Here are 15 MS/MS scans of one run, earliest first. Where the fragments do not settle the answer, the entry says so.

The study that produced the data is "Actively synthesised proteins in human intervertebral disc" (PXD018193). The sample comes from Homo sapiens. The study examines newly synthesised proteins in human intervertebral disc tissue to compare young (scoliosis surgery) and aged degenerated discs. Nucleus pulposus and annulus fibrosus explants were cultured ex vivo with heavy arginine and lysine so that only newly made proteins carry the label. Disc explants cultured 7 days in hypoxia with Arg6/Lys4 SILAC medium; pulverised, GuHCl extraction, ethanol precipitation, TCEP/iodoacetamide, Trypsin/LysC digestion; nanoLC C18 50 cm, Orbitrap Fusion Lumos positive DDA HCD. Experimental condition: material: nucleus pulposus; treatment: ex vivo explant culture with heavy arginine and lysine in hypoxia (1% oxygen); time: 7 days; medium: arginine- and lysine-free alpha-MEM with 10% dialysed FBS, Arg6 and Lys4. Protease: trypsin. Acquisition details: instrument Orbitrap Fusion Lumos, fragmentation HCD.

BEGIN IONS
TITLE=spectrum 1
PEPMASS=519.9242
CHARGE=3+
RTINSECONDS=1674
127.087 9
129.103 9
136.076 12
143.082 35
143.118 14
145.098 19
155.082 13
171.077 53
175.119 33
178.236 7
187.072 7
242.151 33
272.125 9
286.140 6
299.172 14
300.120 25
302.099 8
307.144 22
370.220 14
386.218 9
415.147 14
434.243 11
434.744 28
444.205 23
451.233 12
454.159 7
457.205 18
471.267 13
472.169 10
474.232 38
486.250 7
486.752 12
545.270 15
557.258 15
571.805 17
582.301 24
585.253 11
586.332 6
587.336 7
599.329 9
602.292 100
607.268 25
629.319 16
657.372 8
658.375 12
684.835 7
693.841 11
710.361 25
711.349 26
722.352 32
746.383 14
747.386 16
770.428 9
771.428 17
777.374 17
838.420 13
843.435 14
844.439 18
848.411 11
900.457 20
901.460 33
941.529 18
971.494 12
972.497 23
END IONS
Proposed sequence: (carb)-GLRPDQAGIYHC(cam)K
Confidence: moderate, 80%
Runners-up: something else (very low, 20%)
Fragment matches:
307.144 y2+ +C(cam)K
444.205 y3+ +H
607.268 y4+ +Y
777.374 y6+ +GI
848.411 y7+ +A
370.220 b3+ +(carb)-GLR
582.301 b5+ +PD
710.361 b6+ +Q
838.420 b8+ +AG
129.103 y1-H2O+
136.076 Imm-Y

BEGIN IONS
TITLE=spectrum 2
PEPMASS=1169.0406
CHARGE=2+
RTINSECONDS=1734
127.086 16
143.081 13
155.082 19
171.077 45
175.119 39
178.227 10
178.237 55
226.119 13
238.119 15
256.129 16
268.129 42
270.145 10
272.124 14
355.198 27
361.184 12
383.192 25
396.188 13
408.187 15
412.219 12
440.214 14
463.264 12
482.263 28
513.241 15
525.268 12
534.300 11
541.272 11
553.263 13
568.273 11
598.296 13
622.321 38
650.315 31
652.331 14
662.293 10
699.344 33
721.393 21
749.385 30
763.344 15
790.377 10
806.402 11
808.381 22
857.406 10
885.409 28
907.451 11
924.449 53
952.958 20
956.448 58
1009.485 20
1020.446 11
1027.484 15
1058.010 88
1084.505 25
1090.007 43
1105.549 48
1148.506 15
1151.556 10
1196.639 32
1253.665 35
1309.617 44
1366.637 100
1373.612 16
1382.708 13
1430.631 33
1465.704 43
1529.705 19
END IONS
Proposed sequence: TGPP(ox)GP(ox)P(ox)GVVGPQGAAGETGPM(ox)GER
Confidence: low, 50%
Runners-up: TGPP(ox)GP(ox)P(ox)GVVGPQGAAGETGP(ox)MGER (very low, 25%); something else (very low, 25%)
The fragments leave the site open.
Fragment matches, assuming the first:
175.119 y1+ +R
361.184 y3+ +GE
662.293 y6+ +GPM(ox)
763.344 y7+ +T
1020.446 y10+ +AGE
1148.506 y12+ +GA
1373.612 y14+ +PQ
1430.631 y15+ +G
1529.705 y16+ +V
956.448 y20++
1090.007 y23++ +PP(ox)G
256.129 b3+ +TGP
808.381 b9+
907.451 b10+ +V
541.272 y5-CH4SO+
598.296 y6-CH4SO+
699.344 y7-CH4SO+
885.409 y9-CH4SO+
1027.484 y11-CH4SO+
1084.505 y12-CH4SO+
1309.617 y14-CH4SO+
1366.637 y15-CH4SO+
1465.704 y16-CH4SO+
924.449 y20-CH4SO++
1058.010 y23-CH4SO++
238.119 b3-H2O+
408.187 b5-H2O+
790.377 b9-H2O+
268.129 int(GPP(ox))
270.145 int(P(ox)GV)
383.192 int(P(ox)P(ox)GV)
482.263 int(P(ox)P(ox)GVV)
553.263 int(P(ox)GP(ox)P(ox)GV)

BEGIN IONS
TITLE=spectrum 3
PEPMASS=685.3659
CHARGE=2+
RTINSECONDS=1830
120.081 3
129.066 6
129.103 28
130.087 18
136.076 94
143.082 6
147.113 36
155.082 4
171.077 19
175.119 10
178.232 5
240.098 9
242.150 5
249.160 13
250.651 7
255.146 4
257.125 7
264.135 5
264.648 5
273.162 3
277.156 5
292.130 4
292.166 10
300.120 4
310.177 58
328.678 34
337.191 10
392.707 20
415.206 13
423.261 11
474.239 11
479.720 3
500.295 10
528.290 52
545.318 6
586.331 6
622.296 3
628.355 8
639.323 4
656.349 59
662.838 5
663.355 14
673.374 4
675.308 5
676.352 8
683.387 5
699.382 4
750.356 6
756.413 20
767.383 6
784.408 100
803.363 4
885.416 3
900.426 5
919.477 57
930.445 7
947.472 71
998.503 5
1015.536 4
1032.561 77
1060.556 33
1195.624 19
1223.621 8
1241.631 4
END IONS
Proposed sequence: no reliable match

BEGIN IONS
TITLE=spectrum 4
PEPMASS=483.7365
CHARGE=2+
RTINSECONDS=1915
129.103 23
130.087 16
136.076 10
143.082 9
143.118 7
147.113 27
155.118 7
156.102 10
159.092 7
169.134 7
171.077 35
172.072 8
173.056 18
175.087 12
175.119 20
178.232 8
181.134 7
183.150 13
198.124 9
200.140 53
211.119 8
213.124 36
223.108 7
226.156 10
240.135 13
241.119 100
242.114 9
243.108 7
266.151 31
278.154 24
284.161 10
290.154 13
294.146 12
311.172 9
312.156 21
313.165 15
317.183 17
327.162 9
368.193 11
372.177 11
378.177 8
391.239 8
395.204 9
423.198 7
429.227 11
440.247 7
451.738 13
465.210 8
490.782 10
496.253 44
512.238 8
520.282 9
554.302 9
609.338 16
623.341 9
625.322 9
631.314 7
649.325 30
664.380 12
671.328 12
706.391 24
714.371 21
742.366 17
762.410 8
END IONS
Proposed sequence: (cam)-M(ox)LEEIMK
Confidence: low, 40%
Runners-up: something else (low, 60%)
Fragment matches:
147.113 y1+ +K
278.154 y2+ +M
391.239 y3+ +I
520.282 y4+ +E
649.325 y5+ +E
762.410 y6+ +L
129.103 y1-H2O+
130.087 y1-NH3+
631.314 y5-H2O+
512.238 b4-CH4SO+
625.322 b5-CH4SO+
290.154 a2+
451.738 parent-CH4SO++

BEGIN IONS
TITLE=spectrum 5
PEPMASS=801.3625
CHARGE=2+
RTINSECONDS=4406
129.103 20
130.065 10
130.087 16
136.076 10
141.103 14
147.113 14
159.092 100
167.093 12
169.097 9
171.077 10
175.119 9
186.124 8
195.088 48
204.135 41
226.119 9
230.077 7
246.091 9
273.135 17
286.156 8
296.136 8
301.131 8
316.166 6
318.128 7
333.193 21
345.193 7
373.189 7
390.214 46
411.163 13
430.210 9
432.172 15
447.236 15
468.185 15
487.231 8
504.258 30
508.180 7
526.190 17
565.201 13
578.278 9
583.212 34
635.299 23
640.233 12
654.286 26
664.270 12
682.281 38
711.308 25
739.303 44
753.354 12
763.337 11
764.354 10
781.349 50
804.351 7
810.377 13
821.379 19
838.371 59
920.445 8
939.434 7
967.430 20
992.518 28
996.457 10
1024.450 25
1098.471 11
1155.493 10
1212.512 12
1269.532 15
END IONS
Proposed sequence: HGTDDGVVWM(cam)NWK
Confidence: low, 60%
Runners-up: something else (low, 40%)
Fragment matches:
147.113 y1+ +K
333.193 y2+ +W
447.236 y3+ +N
635.299 y4+ +M(cam)
821.379 y5+ +W
920.445 y6+ +V
195.088 b2+ +HG
296.136 b3+ +T
411.163 b4+ +D
526.190 b5+ +D
583.212 b6+ +G
682.281 b7+ +V
781.349 b8+ +V
967.430 b9+ +W
1155.493 b10+ +M(cam)
1269.532 b11+ +N
129.103 y1-H2O+
130.087 y1-NH3+
316.166 y2-NH3+
430.210 y3-NH3+
804.351 y5-NH3+
508.180 b5-H2O+
565.201 b6-H2O+
664.270 b7-H2O+
763.337 b8-H2O+
167.093 a2+
654.286 a7+
753.354 a8+
939.434 a9+
273.135 int(NW-CO)
286.156 int(VW)
301.131 int(NW)
159.092 Imm-W

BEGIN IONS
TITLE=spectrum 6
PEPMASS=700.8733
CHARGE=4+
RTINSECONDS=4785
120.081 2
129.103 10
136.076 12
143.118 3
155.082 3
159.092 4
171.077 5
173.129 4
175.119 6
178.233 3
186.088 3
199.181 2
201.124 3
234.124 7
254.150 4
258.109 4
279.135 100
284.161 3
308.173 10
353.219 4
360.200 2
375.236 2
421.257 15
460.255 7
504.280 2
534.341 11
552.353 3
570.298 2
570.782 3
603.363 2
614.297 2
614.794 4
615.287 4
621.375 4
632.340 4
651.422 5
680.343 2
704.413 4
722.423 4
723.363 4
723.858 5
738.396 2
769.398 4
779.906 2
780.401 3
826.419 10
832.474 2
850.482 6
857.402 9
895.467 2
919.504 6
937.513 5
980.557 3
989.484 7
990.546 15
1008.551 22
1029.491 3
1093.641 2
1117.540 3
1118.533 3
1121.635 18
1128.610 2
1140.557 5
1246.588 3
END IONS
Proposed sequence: GLKPGVVYEGQLISIQ(deam)QYGHQEVTR
Confidence: low, 50%
Runners-up: GLKPGVVYEGQLISIQQ(deam)YGHQEVTR (low, 45%)
The fragments leave the site open.
Fragment matches, assuming the first:
175.119 y1+ +R
375.236 y3+ +VT
504.280 y4+ +E
632.340 y5+ +Q
769.398 y6+ +H
826.419 y7+ +G
989.484 y8+ +Y
1117.540 y9+ +Q
1246.588 y10+ +Q(deam)
680.343 y11++ +I
723.858 y12++ +S
780.401 y13++ +I
552.353 b6+
651.422 b7+ +V
1128.610 b11+
614.794 y10-H2O++
615.287 y10-NH3++
534.341 b6-H2O+
143.118 a2+
254.150 int(PGV)
353.219 int(PGVV)
136.076 Imm-Y

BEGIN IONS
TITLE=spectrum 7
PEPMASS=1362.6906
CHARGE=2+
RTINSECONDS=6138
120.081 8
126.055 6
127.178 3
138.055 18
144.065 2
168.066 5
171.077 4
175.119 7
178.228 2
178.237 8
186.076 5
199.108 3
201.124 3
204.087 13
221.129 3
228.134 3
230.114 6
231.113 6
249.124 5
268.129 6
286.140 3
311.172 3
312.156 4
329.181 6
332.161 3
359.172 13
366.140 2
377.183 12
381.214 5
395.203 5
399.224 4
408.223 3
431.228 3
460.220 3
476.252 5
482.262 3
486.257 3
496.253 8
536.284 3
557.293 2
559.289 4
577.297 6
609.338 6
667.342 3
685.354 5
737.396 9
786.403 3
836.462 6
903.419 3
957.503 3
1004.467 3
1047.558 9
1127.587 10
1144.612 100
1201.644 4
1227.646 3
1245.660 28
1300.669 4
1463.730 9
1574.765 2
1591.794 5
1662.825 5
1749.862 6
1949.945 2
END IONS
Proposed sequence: FTQVTPTSLSAQW(diox)TPPNVQLTGYR
Confidence: high, 90%
Runners-up: n/a
Calculated monoisotopic mass: 2723.3555 Da
Error: +4.1 ppm
Cleavages seen: 17 of 23
Fragment matches:
175.119 y1+ +R
395.203 y3+ +GY
496.253 y4+ +T
609.338 y5+ +L
737.396 y6+ +Q
836.462 y7+ +V
1047.558 y9+ +PN
1144.612 y10+ +P
1245.660 y11+ +T
1463.730 y12+ +W(diox)
1591.794 y13+ +Q
1662.825 y14+ +A
1749.862 y15+ +S
249.124 b2+ +FT
377.183 b3+ +Q
476.252 b4+ +V
577.297 b5+ +T
1127.587 y10-NH3+
1227.646 y11-H2O+
1574.765 y13-NH3+
231.113 b2-H2O+
359.172 b3-H2O+
559.289 b5-H2O+
957.503 b9-H2O+
221.129 a2+
199.108 int(TP)
201.124 int(VT)
228.134 int(QV)
230.114 int(TQ)
268.129 int(PTS-H2O)
286.140 int(PTS)
311.172 int(PNV)
329.181 int(TQV)
399.224 int(VTPT)
408.223 int(PPNV)
486.257 int(PTSLS)
536.284 int(PPNVQ)
557.293 int(PTSLSA)
120.081 Imm-F

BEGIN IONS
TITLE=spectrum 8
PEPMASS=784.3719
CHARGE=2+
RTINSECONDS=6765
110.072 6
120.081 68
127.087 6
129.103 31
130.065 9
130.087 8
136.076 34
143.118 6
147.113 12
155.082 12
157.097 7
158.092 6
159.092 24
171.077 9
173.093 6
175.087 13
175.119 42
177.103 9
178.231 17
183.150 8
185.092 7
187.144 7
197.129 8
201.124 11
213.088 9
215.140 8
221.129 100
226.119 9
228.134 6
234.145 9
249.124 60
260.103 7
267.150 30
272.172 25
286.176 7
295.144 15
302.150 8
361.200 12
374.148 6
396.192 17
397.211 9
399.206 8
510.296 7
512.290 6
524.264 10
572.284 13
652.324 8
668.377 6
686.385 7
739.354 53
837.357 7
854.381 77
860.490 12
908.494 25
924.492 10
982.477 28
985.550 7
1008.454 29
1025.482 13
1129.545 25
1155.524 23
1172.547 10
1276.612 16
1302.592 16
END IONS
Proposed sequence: TFFFK(carb)DSQYWR
Confidence: high, 90%
Runners-up: n/a
Calculated monoisotopic mass: 1566.7256 Da
Error: +2.3 ppm
Cleavages seen: 9 of 10
Fragment matches:
175.119 y1+ +R
361.200 y2+ +W
524.264 y3+ +Y
652.324 y4+ +Q
739.354 y5+ +S
854.381 y6+ +D
1025.482 y7+ +K(carb)
1172.547 y8+ +F
249.124 b2+ +TF
396.192 b3+ +F
158.092 y1-NH3+
837.357 y6-NH3+
1008.454 y7-NH3+
1155.524 y8-NH3+
1302.592 y9-NH3+
221.129 a2+
267.150 int(FF-CO)
295.144 int(FF)
120.081 Imm-F
136.076 Imm-Y
159.092 Imm-W

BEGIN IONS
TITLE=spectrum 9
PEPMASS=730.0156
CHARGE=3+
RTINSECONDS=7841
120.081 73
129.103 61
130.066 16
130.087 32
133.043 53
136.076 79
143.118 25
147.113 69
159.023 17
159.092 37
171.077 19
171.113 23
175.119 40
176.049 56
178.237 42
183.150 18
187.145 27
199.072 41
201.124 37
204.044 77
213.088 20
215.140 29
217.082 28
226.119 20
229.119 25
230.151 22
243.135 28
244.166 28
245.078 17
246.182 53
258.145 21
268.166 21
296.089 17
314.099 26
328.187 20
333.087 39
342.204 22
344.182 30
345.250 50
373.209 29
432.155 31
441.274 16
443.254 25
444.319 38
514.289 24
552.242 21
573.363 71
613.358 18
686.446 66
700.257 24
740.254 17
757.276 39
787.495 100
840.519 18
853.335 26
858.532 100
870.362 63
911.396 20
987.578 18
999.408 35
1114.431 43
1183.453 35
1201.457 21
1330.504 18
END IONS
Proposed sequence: (carb)-C(cam)EVMHGIEDSEATLEVVVK
Confidence: high, 85%
Runners-up: something else (very low, 15%)
Calculated monoisotopic mass: 2187.0188 Da
Error: +2.8 ppm
Cleavages seen: 17 of 18
Fragment matches:
147.113 y1+ +K
246.182 y2+ +V
345.250 y3+ +V
444.319 y4+ +V
573.363 y5+ +E
686.446 y6+ +L
787.495 y7+ +T
858.532 y8+ +A
987.578 y9+ +E
204.044 b1+ +(carb)-C(cam)
333.087 b2+ +E
432.155 b3+ +V
700.257 b5+ +MH
757.276 b6+ +G
870.362 b7+ +I
999.408 b8+ +E
1114.431 b9+ +D
1201.457 b10+ +S
1330.504 b11+ +E
129.103 y1-H2O+
130.087 y1-NH3+
840.519 y8-H2O+
1183.453 b10-H2O+
176.049 a1+
143.118 int(GI-CO)
171.113 int(GI)
187.145 int(TL-CO)
199.072 int(SE-H2O)
201.124 int(EV-CO)
215.140 int(TL)
217.082 int(SE)
229.119 int(EV)
243.135 int(IE)
245.078 int(ED)
328.187 int(EVV)
342.204 int(LEV)
344.182 int(TLE)
441.274 int(LEVV)
443.254 int(TLEV)
133.043 Imm-C(cam)

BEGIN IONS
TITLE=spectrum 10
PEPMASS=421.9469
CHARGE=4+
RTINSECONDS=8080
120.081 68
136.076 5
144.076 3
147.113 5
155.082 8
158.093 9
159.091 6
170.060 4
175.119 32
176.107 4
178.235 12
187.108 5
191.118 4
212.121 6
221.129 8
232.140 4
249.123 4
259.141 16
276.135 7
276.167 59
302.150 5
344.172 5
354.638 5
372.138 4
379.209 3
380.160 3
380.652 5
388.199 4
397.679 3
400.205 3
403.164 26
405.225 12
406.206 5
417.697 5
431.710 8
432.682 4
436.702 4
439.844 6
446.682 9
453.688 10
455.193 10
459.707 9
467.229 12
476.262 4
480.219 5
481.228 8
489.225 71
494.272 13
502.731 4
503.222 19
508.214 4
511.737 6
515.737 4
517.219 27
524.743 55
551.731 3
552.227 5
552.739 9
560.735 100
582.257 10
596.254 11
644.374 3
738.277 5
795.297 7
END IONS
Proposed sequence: DVWGIEGPIDAAFTR and a calcium ion in place of two protons (+37.947 Da), position not fixed by the fragments
Confidence: low, 40%
Runners-up: something else (low, 60%)
Fragment matches:
175.119 y1+ +R
276.167 y2+ +T
212.121 y3++ +F
494.272 y4+ +A
738.277 b6+
795.297 b7+ +G
158.093 y1-NH3+
259.141 y2-NH3+
405.225 y3-H2O+
406.206 y3-NH3+
476.262 y4-H2O+
120.081 Imm-F
159.091 Imm-W

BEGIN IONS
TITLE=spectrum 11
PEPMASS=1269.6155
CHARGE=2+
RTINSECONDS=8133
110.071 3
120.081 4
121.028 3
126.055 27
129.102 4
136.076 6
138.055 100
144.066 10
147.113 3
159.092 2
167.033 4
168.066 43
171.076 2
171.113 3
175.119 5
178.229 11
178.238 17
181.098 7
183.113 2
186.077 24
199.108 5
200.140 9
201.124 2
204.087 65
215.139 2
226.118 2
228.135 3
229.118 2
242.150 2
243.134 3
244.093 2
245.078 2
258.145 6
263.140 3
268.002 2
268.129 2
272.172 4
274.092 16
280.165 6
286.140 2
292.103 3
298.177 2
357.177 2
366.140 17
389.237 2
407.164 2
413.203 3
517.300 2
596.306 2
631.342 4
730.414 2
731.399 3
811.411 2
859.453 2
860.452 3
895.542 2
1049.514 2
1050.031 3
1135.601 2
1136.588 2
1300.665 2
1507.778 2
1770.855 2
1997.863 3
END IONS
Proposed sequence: NIPTVNEN(deam)LEN(deam)YYLEVNQLEK
Confidence: low, 55%
Runners-up: NIPTVN(deam)ENLEN(deam)YYLEVNQLEK (very low, 5%); NIPTVN(deam)EN(deam)LENYYLEVNQLEK (very low, 5%); N(deam)IPTVN(deam)ENLENYYLEVNQLEK (very low, 5%); something else (very low, 30%)
The fragments leave the site open.
Fragment matches, assuming the first:
147.113 y1+ +K
389.237 y3+ +LE
517.300 y4+ +Q
631.342 y5+ +N
730.414 y6+ +V
859.453 y7+ +E
1135.601 y9+ +YL
1770.855 y14+
228.135 b2+ +NI
129.102 y1-H2O+
258.145 y2-H2O+
200.140 a2+
136.076 Imm-Y

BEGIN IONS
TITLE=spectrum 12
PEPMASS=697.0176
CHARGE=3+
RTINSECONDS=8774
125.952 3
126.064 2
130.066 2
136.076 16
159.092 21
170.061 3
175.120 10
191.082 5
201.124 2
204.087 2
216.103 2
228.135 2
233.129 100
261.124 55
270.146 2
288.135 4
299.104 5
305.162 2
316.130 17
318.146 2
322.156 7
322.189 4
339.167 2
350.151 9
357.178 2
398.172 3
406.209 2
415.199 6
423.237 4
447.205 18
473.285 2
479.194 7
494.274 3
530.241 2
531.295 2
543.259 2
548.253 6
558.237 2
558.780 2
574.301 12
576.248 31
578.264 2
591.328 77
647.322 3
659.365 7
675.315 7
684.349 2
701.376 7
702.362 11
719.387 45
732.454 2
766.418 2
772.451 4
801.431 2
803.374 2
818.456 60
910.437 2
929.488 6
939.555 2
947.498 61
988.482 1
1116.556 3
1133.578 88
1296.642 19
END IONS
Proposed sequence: LGVFC(cam)FSQENIIWANLR, carrying a sodium ion in place of a proton (+21.982 Da) at an undetermined site
Confidence: low, 40%
Runners-up: something else (low, 60%)
Fragment matches:
175.120 y1+ +R
473.285 y4+ +ANL
659.365 y5+ +W
772.451 y6+ +I
910.437 y14++
988.482 y16++ +GV
1133.578 y9-NH3+
159.092 Imm-W

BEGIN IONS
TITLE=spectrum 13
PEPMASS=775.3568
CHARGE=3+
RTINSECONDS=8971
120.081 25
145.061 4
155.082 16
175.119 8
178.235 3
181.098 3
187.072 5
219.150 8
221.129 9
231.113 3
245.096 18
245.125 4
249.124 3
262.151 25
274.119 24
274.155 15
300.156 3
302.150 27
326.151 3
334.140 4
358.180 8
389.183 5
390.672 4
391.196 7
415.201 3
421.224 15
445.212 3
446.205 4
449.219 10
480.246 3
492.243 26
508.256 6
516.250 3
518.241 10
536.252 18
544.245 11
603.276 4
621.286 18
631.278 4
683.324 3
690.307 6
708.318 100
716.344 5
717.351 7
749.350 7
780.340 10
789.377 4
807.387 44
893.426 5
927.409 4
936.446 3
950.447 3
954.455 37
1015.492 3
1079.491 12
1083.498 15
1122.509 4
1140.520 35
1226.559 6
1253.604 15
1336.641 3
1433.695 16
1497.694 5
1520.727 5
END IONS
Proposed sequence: (carb)-TFPGFFSPM(ox)LGEFVSETESR
Confidence: low, 50%
Runners-up: (carb)-TFPGFFSP(ox)MLGEFVSETESR (very low, 35%)
The fragments leave the site open.
Fragment matches, assuming the first:
175.119 y1+ +R
262.151 y2+ +S
391.196 y3+ +E
492.243 y4+ +T
621.286 y5+ +E
708.318 y6+ +S
807.387 y7+ +V
954.455 y8+ +F
1083.498 y9+ +E
1140.520 y10+ +G
1253.604 y11+ +L
1497.694 y13+ +PM(ox)
749.350 y13++
145.061 b1+ +(carb)-T
389.183 b3+ +FP
446.205 b4+ +G
245.125 y2-NH3+
603.276 y5-H2O+
690.307 y6-H2O+
789.377 y7-H2O+
936.446 y8-H2O+
1122.509 y10-H2O+
1336.641 y12-CH4SO+
1433.695 y13-CH4SO+
717.351 y13-CH4SO++
1520.727 y14-CH4SO+
274.119 b2-H2O+
155.082 int(PG)
187.072 int(GE)
245.096 int(PM(ox))
300.156 int(LGE)
302.150 int(FPG)
334.140 int(GEF)
358.180 int(PM(ox)L)
415.201 int(PM(ox)LG)
445.212 int(SPM(ox)L)
449.219 int(FPGF)
536.252 int(PGFFS)
544.245 int(PM(ox)LGE)
120.081 Imm-F

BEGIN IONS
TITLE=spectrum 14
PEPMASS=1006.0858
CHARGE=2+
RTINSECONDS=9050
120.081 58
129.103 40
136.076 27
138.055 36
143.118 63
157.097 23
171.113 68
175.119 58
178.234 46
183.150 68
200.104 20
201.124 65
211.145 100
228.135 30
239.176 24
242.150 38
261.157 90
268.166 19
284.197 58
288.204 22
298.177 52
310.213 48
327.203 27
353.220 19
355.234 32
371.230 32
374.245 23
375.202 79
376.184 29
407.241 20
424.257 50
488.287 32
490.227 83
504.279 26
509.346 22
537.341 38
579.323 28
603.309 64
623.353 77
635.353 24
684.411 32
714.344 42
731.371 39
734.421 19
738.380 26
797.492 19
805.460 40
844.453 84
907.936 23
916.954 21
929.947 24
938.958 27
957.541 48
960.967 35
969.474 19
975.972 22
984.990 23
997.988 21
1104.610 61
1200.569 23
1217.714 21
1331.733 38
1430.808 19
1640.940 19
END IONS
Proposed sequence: GLLSPLVNLFILQLNN(deam)NK
Confidence: moderate, 80%
Runners-up: GLLSPLVNLFILQLN(deam)NNK (very low, 15%)
The fragments leave the site open.
Fragment matches, assuming the first:
261.157 y2+ +NK
376.184 y3+ +N(deam)
490.227 y4+ +N
603.309 y5+ +L
731.371 y6+ +Q
844.453 y7+ +L
957.541 y8+ +I
1104.610 y9+ +F
1331.733 y11+ +NL
1430.808 y12+ +V
1640.940 y14+ +PL
171.113 b2+ +GL
284.197 b3+ +L
371.230 b4+ +S
129.103 y1-H2O+
714.344 y6-NH3+
353.220 b4-H2O+
143.118 a2+
298.177 int(LSP)
310.213 int(PLV)
327.203 int(LVN)
355.234 int(ILQ)
374.245 int(LFI)
375.202 int(NLF)
424.257 int(PLVN)
488.287 int(NLFI)
537.341 int(PLVNL)
684.411 int(PLVNLF)
120.081 Imm-F

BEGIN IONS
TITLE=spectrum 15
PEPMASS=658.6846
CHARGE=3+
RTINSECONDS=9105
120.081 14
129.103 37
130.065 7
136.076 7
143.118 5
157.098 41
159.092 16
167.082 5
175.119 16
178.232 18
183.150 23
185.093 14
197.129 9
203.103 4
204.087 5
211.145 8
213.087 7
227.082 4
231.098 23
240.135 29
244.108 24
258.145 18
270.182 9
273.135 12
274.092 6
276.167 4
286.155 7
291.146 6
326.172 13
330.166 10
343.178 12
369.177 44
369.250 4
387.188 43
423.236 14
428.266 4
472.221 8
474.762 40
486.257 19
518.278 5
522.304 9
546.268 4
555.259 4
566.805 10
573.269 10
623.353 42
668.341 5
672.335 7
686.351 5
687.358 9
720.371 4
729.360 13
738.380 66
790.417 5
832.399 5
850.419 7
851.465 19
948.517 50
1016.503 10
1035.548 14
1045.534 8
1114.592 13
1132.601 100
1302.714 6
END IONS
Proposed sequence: (carb)-ITEVWGIPSPIDTVFTR
Confidence: high, 90%
Runners-up: n/a
Calculated monoisotopic mass: 1973.0258 Da
Error: +3.1 ppm
Cleavages seen: 16 of 16
Fragment matches:
175.119 y1+ +R
276.167 y2+ +T
423.236 y3+ +F
522.304 y4+ +V
623.353 y5+ +T
738.380 y6+ +D
851.465 y7+ +I
948.517 y8+ +P
474.762 y8++
1035.548 y9+ +S
518.278 y9++
1132.601 y10+ +P
566.805 y10++
1302.714 y12+ +GI
157.098 b1+ +(carb)-I
258.145 b2+ +T
387.188 b3+ +E
486.257 b4+ +V
672.335 b5+ +W
729.360 b6+ +G
720.371 y6-H2O+
1114.592 y10-H2O+
240.135 b2-H2O+
369.177 b3-H2O+
129.103 a1+
167.082 int(PS-H2O)
183.150 int(IP-CO)
185.093 int(PS)
203.103 int(TE-CO)
211.145 int(IP)
213.087 int(TE-H2O)
231.098 int(TE)
244.108 int(WG)
286.155 int(VW)
326.172 int(PID)
330.166 int(TEV)
343.178 int(VWG)
472.221 int(EVWG)
120.081 Imm-F
159.092 Imm-W